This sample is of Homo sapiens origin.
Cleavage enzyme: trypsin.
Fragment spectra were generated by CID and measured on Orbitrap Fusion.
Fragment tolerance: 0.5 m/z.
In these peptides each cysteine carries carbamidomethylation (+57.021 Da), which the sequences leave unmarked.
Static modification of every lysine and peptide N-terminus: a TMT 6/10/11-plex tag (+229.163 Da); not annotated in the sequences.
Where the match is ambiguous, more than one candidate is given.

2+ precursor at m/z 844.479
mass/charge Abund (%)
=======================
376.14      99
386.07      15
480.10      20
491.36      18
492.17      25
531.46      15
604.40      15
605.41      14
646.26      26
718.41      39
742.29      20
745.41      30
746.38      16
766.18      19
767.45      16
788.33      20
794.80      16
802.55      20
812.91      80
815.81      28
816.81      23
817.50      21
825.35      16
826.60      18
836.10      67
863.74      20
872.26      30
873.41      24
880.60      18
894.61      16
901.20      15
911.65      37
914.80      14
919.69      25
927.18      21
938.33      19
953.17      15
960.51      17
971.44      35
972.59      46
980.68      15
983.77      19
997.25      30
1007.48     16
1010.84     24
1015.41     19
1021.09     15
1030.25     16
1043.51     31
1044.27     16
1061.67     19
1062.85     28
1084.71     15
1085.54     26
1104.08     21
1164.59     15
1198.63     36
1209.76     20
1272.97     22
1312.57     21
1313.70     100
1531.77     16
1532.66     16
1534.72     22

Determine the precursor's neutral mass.
Result 1686.943 Da; calc: (m/z − 1.00728) × 2.

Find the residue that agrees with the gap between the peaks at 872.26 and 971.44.
Subtraction gives 99.18, which matches the residue mass of valine (V) (99.07).

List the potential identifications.
SYFNMVLIDK, probability 0.99

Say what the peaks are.
376.14 is y1, 971.44 is b6, 872.26 is b5, 1312.57 is b9, 480.10 is b2, 1061.67 is y7, 604.40 is y3, 531.46 is y7++